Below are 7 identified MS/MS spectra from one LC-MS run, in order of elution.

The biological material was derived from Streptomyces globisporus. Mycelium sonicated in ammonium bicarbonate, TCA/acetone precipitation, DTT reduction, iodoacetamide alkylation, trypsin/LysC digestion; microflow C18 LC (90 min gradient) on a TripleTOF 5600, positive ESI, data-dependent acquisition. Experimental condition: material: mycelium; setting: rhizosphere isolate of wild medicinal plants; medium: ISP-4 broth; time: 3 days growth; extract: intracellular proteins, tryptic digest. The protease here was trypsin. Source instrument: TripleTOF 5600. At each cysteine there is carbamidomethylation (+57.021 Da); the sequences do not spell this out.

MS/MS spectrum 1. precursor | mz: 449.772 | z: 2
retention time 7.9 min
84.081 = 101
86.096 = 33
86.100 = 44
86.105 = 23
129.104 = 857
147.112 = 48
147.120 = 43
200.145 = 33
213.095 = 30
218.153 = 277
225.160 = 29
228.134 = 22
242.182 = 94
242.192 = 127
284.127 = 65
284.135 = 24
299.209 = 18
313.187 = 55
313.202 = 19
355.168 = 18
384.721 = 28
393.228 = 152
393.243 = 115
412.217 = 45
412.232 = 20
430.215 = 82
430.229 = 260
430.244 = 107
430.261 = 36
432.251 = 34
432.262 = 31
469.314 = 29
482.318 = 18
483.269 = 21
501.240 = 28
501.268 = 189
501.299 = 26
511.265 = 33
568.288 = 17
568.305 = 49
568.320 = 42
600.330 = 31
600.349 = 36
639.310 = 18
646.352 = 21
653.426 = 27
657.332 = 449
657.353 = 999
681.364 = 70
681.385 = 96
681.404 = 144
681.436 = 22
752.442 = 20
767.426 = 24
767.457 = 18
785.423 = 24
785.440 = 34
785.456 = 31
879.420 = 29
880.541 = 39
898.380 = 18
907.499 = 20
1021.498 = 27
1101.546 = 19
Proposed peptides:
1. LKGVAPDAK 99%
Elemental formula: C40H71N11O12 | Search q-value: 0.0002 | Observed mass: 897.529 Da | Order not shown by the fragments: P6-D7
Assignments:
84.081 = 101 (imm. K-NH3)
86.096 = 33 (imm. L/I)
86.100 = 44 (?)
86.105 = 23 (?)
129.104 = 857 (?)
147.112 = 48 (y1)
147.120 = 43 (?)
200.145 = 33 (?)
213.095 = 30 (?)
218.153 = 277 (y2)
225.160 = 29 (b2-NH3)
228.134 = 22 (internal-GVA)
242.182 = 94 (b2)
242.192 = 127 (?)
284.127 = 65 (?)
284.135 = 24 (?)
299.209 = 18 (b3)
313.187 = 55 (?)
313.202 = 19 (?)
355.168 = 18 (?)
384.721 = 28 (y8-NH3++)
393.228 = 152 (y8++)
393.243 = 115 (?)
412.217 = 45 (y4-H2O)
412.232 = 20 (?)
430.215 = 82 (?)
430.229 = 260 (y4)
430.244 = 107 (?)
430.261 = 36 (?)
432.251 = 34 (?)
432.262 = 31 (?)
469.314 = 29 (b5)
482.318 = 18 (?)
483.269 = 21 (?)
501.240 = 28 (?)
501.268 = 189 (y5)
501.299 = 26 (?)
511.265 = 33 (?)
568.288 = 17 (?)
568.305 = 49 (?)
568.320 = 42 (?)
600.330 = 31 (y6)
600.349 = 36 (?)
639.310 = 18 (?)
646.352 = 21 (?)
653.426 = 27 (?)
657.332 = 449 (?)
657.353 = 999 (y7)
681.364 = 70 (?)
681.385 = 96 (b7)
681.404 = 144 (?)
681.436 = 22 (?)
752.442 = 20 (b8)
767.426 = 24 (y8-H2O)
767.457 = 18 (?)
785.423 = 24 (?)
785.440 = 34 (?)
785.456 = 31 (y8)
879.420 = 29 (?)
880.541 = 39 (?)
898.380 = 18 (?)
907.499 = 20 (?)
1021.498 = 27 (?)
1101.546 = 19 (?)

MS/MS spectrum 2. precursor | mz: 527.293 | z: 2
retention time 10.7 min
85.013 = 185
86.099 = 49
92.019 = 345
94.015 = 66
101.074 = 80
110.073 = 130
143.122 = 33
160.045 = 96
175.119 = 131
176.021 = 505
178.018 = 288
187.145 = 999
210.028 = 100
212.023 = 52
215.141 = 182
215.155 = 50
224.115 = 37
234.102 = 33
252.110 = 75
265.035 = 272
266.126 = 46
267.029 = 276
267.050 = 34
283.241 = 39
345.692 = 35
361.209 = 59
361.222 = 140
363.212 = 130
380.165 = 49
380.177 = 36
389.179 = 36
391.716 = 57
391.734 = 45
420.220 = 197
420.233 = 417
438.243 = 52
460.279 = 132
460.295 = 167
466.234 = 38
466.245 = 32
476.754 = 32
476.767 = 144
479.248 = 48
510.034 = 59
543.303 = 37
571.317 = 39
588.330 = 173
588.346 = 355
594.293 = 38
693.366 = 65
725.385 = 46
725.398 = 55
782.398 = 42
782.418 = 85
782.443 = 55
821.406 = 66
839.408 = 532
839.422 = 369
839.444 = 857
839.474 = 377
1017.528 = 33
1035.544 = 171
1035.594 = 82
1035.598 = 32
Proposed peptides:
1. TLGGHQVSVR 99%
Elemental formula: C44H76N16O14 | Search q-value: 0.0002 | Species: Streptomyces globisporus | Observed mass: 1052.571 Da | Order not shown by the fragments: S8-V9
Assignments:
85.013 = 185 (?)
86.099 = 49 (imm. L/I)
92.019 = 345 (?)
94.015 = 66 (?)
101.074 = 80 (?)
110.073 = 130 (imm. H)
143.122 = 33 (?)
160.045 = 96 (?)
175.119 = 131 (y1)
176.021 = 505 (?)
178.018 = 288 (?)
187.145 = 999 (a2)
210.028 = 100 (?)
212.023 = 52 (?)
215.141 = 182 (b2)
215.155 = 50 (?)
224.115 = 37 (?)
234.102 = 33 (?)
252.110 = 75 (internal-GGH)
265.035 = 272 (?)
266.126 = 46 (internal-HQ)
267.029 = 276 (?)
267.050 = 34 (?)
283.241 = 39 (?)
345.692 = 35 (?)
361.209 = 59 (?)
361.222 = 140 (y3)
363.212 = 130 (y6++)
380.165 = 49 (internal-GGHQ)
380.177 = 36 (?)
389.179 = 36 (?)
391.716 = 57 (y7++)
391.734 = 45 (?)
420.220 = 197 (?)
420.233 = 417 (y8++)
438.243 = 52 (a5)
460.279 = 132 (?)
460.295 = 167 (y4)
466.234 = 38 (?)
466.245 = 32 (b5)
476.754 = 32 (?)
476.767 = 144 (y9++)
479.248 = 48 (?)
510.034 = 59 (?)
543.303 = 37 (?)
571.317 = 39 (y5-NH3)
588.330 = 173 (?)
588.346 = 355 (y5)
594.293 = 38 (b6)
693.366 = 65 (b7)
725.385 = 46 (?)
725.398 = 55 (y6)
782.398 = 42 (?)
782.418 = 85 (y7)
782.443 = 55 (?)
821.406 = 66 (?)
839.408 = 532 (?)
839.422 = 369 (?)
839.444 = 857 (y8)
839.474 = 377 (?)
1017.528 = 33 (?)
1035.544 = 171 (?)
1035.594 = 82 (?)
1035.598 = 32 (?)

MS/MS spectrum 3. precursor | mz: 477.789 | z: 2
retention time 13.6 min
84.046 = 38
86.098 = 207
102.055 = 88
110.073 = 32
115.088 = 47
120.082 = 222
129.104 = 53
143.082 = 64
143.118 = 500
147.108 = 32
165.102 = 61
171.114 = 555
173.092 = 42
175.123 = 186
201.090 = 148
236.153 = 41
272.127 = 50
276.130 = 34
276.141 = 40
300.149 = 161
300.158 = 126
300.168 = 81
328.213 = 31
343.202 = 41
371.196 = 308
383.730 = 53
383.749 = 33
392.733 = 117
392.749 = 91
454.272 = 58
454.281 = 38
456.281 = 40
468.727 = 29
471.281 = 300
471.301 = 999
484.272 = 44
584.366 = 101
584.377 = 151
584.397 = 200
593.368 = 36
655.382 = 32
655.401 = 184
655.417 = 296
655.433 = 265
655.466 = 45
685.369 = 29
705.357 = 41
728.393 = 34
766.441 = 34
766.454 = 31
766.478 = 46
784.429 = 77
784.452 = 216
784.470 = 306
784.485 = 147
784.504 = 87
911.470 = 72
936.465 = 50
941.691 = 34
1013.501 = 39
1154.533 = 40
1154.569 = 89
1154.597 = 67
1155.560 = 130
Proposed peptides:
1. GLEAIPAKR 98%
Elemental formula: C42H75N13O12 | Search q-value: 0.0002 | Species: Streptomyces globisporus | Observed mass: 953.563 Da | Order not shown by the fragments: G1-L2, P6-R9
Assignments:
84.046 = 38 (?)
86.098 = 207 (imm. L/I)
102.055 = 88 (imm. E)
110.073 = 32 (?)
115.088 = 47 (?)
120.082 = 222 (?)
129.104 = 53 (?)
143.082 = 64 (?)
143.118 = 500 (a2)
147.108 = 32 (?)
165.102 = 61 (?)
171.114 = 555 (b2)
173.092 = 42 (?)
175.123 = 186 (?)
201.090 = 148 (?)
236.153 = 41 (y4++)
272.127 = 50 (?)
276.130 = 34 (?)
276.141 = 40 (?)
300.149 = 161 (?)
300.158 = 126 (b3)
300.168 = 81 (?)
328.213 = 31 (y6++)
343.202 = 41 (?)
371.196 = 308 (b4)
383.730 = 53 (y7-H2O++)
383.749 = 33 (?)
392.733 = 117 (y7++)
392.749 = 91 (?)
454.272 = 58 (?)
454.281 = 38 (y4-NH3)
456.281 = 40 (a5)
468.727 = 29 (?)
471.281 = 300 (?)
471.301 = 999 (y4)
484.272 = 44 (b5)
584.366 = 101 (?)
584.377 = 151 (?)
584.397 = 200 (y5)
593.368 = 36 (?)
655.382 = 32 (?)
655.401 = 184 (?)
655.417 = 296 (y6)
655.433 = 265 (?)
655.466 = 45 (?)
685.369 = 29 (?)
705.357 = 41 (?)
728.393 = 34 (?)
766.441 = 34 (?)
766.454 = 31 (y7-H2O)
766.478 = 46 (?)
784.429 = 77 (?)
784.452 = 216 (?)
784.470 = 306 (y7)
784.485 = 147 (?)
784.504 = 87 (?)
911.470 = 72 (?)
936.465 = 50 (?)
941.691 = 34 (?)
1013.501 = 39 (?)
1154.533 = 40 (?)
1154.569 = 89 (?)
1154.597 = 67 (?)
1155.560 = 130 (?)

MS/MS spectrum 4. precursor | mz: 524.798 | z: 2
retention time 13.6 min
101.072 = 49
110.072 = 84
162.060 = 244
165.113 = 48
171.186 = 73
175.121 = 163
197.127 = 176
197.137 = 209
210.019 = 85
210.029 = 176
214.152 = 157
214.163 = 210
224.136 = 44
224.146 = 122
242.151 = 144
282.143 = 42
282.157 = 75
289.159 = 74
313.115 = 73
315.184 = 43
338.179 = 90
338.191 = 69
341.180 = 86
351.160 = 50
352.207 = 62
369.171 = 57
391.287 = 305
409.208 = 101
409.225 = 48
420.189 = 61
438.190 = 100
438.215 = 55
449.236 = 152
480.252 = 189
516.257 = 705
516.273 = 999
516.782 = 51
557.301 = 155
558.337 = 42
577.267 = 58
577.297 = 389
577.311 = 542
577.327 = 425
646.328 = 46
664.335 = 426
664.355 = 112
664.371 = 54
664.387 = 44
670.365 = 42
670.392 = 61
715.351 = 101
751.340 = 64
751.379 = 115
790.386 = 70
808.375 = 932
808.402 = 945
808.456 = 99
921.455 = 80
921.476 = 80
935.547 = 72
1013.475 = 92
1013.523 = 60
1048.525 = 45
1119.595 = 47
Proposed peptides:
1. IGAHLTSPPR 90%
Elemental formula: C46H77N15O13 | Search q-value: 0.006 | Observed mass: 1047.581 Da | Order not shown by the fragments: I1-A3, T6-P9
Assignments:
101.072 = 49 (?)
110.072 = 84 (imm. H)
162.060 = 244 (?)
165.113 = 48 (?)
171.186 = 73 (?)
175.121 = 163 (y1)
197.127 = 176 (?)
197.137 = 209 (?)
210.019 = 85 (?)
210.029 = 176 (?)
214.152 = 157 (a3)
214.163 = 210 (?)
224.136 = 44 (b3-H2O)
224.146 = 122 (?)
242.151 = 144 (b3)
282.143 = 42 (?)
282.157 = 75 (?)
289.159 = 74 (?)
313.115 = 73 (?)
315.184 = 43 (?)
338.179 = 90 (?)
338.191 = 69 (?)
341.180 = 86 (?)
351.160 = 50 (?)
352.207 = 62 (?)
369.171 = 57 (?)
391.287 = 305 (?)
409.208 = 101 (?)
409.225 = 48 (?)
420.189 = 61 (?)
438.190 = 100 (?)
438.215 = 55 (?)
449.236 = 152 (?)
480.252 = 189 (?)
516.257 = 705 (?)
516.273 = 999 (?)
516.782 = 51 (?)
557.301 = 155 (y5)
558.337 = 42 (?)
577.267 = 58 (?)
577.297 = 389 (?)
577.311 = 542 (?)
577.327 = 425 (?)
646.328 = 46 (?)
664.335 = 426 (?)
664.355 = 112 (?)
664.371 = 54 (?)
664.387 = 44 (?)
670.365 = 42 (?)
670.392 = 61 (y6)
715.351 = 101 (?)
751.340 = 64 (?)
751.379 = 115 (?)
790.386 = 70 (?)
808.375 = 932 (?)
808.402 = 945 (?)
808.456 = 99 (?)
921.455 = 80 (?)
921.476 = 80 (?)
935.547 = 72 (?)
1013.475 = 92 (?)
1013.523 = 60 (?)
1048.525 = 45 (?)
1119.595 = 47 (?)

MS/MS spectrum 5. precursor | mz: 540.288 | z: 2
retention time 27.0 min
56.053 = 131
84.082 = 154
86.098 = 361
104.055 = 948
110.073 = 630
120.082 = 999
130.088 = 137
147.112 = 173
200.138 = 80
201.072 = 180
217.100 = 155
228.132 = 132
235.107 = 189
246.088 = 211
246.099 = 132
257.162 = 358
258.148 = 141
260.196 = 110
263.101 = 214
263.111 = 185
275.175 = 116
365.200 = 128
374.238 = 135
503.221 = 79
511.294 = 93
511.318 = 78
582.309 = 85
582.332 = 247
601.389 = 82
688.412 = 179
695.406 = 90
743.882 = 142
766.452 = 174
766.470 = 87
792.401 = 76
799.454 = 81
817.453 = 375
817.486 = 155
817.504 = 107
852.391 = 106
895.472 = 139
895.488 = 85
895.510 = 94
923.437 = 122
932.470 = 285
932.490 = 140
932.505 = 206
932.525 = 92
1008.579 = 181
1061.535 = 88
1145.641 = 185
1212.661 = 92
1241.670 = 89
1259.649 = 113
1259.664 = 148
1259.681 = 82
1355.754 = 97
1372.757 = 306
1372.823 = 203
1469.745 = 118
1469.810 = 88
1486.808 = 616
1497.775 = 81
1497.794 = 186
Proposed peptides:
1. FDESVELLK 90%
Elemental formula: C49H78N10O17 | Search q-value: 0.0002 | Species: Streptomyces globisporus | Observed mass: 1078.561 Da | Order not shown by the fragments: V5-L7
Assignments:
56.053 = 131 (?)
84.082 = 154 (?)
86.098 = 361 (imm. L/I)
104.055 = 948 (?)
110.073 = 630 (?)
120.082 = 999 (imm. F)
130.088 = 137 (y1-NH3)
147.112 = 173 (y1)
200.138 = 80 (?)
201.072 = 180 (?)
217.100 = 155 (?)
228.132 = 132 (?)
235.107 = 189 (a2)
246.088 = 211 (?)
246.099 = 132 (?)
257.162 = 358 (?)
258.148 = 141 (?)
260.196 = 110 (y2)
263.101 = 214 (b2)
263.111 = 185 (?)
275.175 = 116 (?)
365.200 = 128 (?)
374.238 = 135 (?)
503.221 = 79 (?)
511.294 = 93 (?)
511.318 = 78 (?)
582.309 = 85 (?)
582.332 = 247 (?)
601.389 = 82 (y5)
688.412 = 179 (y6)
695.406 = 90 (?)
743.882 = 142 (?)
766.452 = 174 (?)
766.470 = 87 (?)
792.401 = 76 (?)
799.454 = 81 (y7-H2O)
817.453 = 375 (y7)
817.486 = 155 (?)
817.504 = 107 (?)
852.391 = 106 (?)
895.472 = 139 (?)
895.488 = 85 (?)
895.510 = 94 (?)
923.437 = 122 (?)
932.470 = 285 (?)
932.490 = 140 (y8)
932.505 = 206 (?)
932.525 = 92 (?)
1008.579 = 181 (?)
1061.535 = 88 (?)
1145.641 = 185 (?)
1212.661 = 92 (?)
1241.670 = 89 (?)
1259.649 = 113 (?)
1259.664 = 148 (?)
1259.681 = 82 (?)
1355.754 = 97 (?)
1372.757 = 306 (?)
1372.823 = 203 (?)
1469.745 = 118 (?)
1469.810 = 88 (?)
1486.808 = 616 (?)
1497.775 = 81 (?)
1497.794 = 186 (?)
Probable co-eluting peptide: MNLNHLEAIAHVQK (3+), giving b2 246.09, y3 374.24, y4 511.29, y5 582.33, y7 766.45, b8 923.44, y9 1008.58, y10 1145.64, y11 1259.68, y12 1372.76, y13 1486.81

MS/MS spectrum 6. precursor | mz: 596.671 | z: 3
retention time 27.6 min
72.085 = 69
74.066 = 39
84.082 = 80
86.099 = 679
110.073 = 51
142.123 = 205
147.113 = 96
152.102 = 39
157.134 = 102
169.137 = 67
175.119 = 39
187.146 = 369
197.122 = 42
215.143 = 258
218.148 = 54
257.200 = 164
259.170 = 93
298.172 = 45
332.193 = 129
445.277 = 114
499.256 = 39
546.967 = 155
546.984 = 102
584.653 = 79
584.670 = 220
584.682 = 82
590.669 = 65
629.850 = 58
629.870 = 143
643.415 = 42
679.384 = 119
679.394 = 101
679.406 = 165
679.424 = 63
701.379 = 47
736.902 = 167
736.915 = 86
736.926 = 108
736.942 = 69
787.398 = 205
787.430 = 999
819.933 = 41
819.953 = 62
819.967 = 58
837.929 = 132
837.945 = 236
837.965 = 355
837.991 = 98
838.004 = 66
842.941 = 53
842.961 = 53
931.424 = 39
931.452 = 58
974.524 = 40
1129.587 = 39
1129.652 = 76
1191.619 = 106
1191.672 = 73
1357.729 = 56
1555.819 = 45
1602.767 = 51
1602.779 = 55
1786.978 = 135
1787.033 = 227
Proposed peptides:
1. LTTDVQRPYAVVLGGAK 99%
Elemental formula: C80H134N22O24 | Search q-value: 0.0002 | Species: Streptomyces globisporus | Observed mass: 1786.991 Da | Order not shown by the fragments: Q6-A10
Assignments:
72.085 = 69 (?)
74.066 = 39 (?)
84.082 = 80 (imm. K-NH3)
86.099 = 679 (?)
110.073 = 51 (?)
142.123 = 205 (?)
147.113 = 96 (y1)
152.102 = 39 (?)
157.134 = 102 (?)
169.137 = 67 (?)
175.119 = 39 (?)
187.146 = 369 (a2)
197.122 = 42 (?)
215.143 = 258 (b2)
218.148 = 54 (y2)
257.200 = 164 (?)
259.170 = 93 (?)
298.172 = 45 (b3-H2O)
332.193 = 129 (y4)
445.277 = 114 (y5)
499.256 = 39 (?)
546.967 = 155 (?)
546.984 = 102 (?)
584.653 = 79 (?)
584.670 = 220 (?)
584.682 = 82 (?)
590.669 = 65 (p-H2O+++)
629.850 = 58 (?)
629.870 = 143 (y12++)
643.415 = 42 (y7)
679.384 = 119 (?)
679.394 = 101 (?)
679.406 = 165 (y13++)
679.424 = 63 (?)
701.379 = 47 (?)
736.902 = 167 (?)
736.915 = 86 (y14++)
736.926 = 108 (?)
736.942 = 69 (?)
787.398 = 205 (?)
787.430 = 999 (y15++)
819.933 = 41 (?)
819.953 = 62 (?)
819.967 = 58 (?)
837.929 = 132 (?)
837.945 = 236 (?)
837.965 = 355 (y16++)
837.991 = 98 (?)
838.004 = 66 (?)
842.941 = 53 (?)
842.961 = 53 (?)
931.424 = 39 (?)
931.452 = 58 (?)
974.524 = 40 (?)
1129.587 = 39 (?)
1129.652 = 76 (?)
1191.619 = 106 (?)
1191.672 = 73 (?)
1357.729 = 56 (?)
1555.819 = 45 (?)
1602.767 = 51 (?)
1602.779 = 55 (?)
1786.978 = 135 (?)
1787.033 = 227 (?)

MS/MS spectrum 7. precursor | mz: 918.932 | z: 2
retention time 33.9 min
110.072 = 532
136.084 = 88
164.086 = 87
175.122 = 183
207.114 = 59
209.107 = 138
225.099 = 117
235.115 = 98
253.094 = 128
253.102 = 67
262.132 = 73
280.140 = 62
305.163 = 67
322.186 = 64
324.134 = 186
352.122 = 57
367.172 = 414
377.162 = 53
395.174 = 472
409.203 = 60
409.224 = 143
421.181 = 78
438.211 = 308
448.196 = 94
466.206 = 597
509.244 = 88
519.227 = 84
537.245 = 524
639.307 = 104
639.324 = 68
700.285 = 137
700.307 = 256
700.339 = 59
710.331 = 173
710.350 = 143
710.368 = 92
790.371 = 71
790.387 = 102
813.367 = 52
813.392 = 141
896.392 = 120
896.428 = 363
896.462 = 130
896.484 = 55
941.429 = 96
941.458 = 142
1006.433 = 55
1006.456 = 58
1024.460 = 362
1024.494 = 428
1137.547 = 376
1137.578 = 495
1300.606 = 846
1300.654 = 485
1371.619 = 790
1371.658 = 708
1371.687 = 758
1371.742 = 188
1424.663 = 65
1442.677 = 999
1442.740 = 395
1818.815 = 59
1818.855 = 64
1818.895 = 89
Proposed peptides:
1. AADHAAYLQWATESFR 99%
Elemental formula: C83H117N23O25 | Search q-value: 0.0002 | Species: Streptomyces globisporus | Observed mass: 1835.849 Da | Order not shown by the fragments: A1-D3, T12-E13
Assignments:
110.072 = 532 (imm. H)
136.084 = 88 (?)
164.086 = 87 (?)
175.122 = 183 (y1)
207.114 = 59 (?)
209.107 = 138 (?)
225.099 = 117 (internal-DH-CO)
235.115 = 98 (?)
253.094 = 128 (internal-DH)
253.102 = 67 (?)
262.132 = 73 (?)
280.140 = 62 (internal-HAA)
305.163 = 67 (y2-NH3)
322.186 = 64 (y2)
324.134 = 186 (internal-ADH)
352.122 = 57 (?)
367.172 = 414 (a4)
377.162 = 53 (b4-H2O)
395.174 = 472 (b4)
409.203 = 60 (?)
409.224 = 143 (y3)
421.181 = 78 (?)
438.211 = 308 (a5)
448.196 = 94 (b5-H2O)
466.206 = 597 (b5)
509.244 = 88 (?)
519.227 = 84 (b6-H2O)
537.245 = 524 (b6)
639.307 = 104 (y5)
639.324 = 68 (?)
700.285 = 137 (?)
700.307 = 256 (b7)
700.339 = 59 (?)
710.331 = 173 (?)
710.350 = 143 (y6)
710.368 = 92 (?)
790.371 = 71 (?)
790.387 = 102 (y13++)
813.367 = 52 (?)
813.392 = 141 (b8)
896.392 = 120 (?)
896.428 = 363 (y7)
896.462 = 130 (?)
896.484 = 55 (?)
941.429 = 96 (?)
941.458 = 142 (b9)
1006.433 = 55 (?)
1006.456 = 58 (y8-H2O)
1024.460 = 362 (?)
1024.494 = 428 (y8)
1137.547 = 376 (?)
1137.578 = 495 (y9)
1300.606 = 846 (?)
1300.654 = 485 (y10)
1371.619 = 790 (?)
1371.658 = 708 (y11)
1371.687 = 758 (?)
1371.742 = 188 (?)
1424.663 = 65 (?)
1442.677 = 999 (?)
1442.740 = 395 (?)
1818.815 = 59 (?)
1818.855 = 64 (?)
1818.895 = 89 (?)